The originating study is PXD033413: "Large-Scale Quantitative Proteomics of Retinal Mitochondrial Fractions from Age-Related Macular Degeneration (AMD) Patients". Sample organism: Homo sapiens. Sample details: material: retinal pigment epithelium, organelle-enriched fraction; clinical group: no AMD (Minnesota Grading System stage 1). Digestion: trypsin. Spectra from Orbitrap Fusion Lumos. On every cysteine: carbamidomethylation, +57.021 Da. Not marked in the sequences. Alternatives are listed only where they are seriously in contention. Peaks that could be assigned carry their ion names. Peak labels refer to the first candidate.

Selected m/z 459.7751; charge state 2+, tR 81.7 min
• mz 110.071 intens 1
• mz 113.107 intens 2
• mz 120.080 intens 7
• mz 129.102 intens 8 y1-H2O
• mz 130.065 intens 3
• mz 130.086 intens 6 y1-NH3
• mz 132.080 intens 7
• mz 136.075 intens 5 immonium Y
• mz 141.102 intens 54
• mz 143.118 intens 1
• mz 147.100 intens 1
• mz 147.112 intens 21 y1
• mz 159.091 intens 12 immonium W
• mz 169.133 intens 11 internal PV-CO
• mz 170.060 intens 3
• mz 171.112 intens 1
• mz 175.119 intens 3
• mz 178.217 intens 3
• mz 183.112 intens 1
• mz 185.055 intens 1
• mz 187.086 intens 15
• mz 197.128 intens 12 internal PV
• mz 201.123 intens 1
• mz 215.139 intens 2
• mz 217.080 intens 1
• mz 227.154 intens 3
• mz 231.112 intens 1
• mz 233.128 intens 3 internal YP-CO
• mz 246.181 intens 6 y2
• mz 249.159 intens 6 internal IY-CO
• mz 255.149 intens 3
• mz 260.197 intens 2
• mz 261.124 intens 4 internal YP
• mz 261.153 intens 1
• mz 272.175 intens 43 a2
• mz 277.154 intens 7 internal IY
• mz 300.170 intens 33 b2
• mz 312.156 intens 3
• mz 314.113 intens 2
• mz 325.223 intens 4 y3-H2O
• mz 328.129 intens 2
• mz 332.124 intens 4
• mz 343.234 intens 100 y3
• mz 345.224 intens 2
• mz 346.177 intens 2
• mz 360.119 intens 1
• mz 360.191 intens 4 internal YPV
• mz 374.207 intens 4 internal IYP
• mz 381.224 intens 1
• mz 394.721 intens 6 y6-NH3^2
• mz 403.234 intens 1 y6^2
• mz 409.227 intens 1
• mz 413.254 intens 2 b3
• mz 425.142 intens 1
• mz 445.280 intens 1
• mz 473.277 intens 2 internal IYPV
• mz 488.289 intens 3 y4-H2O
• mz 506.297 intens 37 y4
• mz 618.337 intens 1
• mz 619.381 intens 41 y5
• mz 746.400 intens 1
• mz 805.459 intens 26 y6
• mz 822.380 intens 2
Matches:
1) LWIYPVK (0.99)
PTMs: none; Formula: C48H71N9O9; Error: -2.0 ppm; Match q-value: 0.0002; Precursor neutral mass: 917.536 Da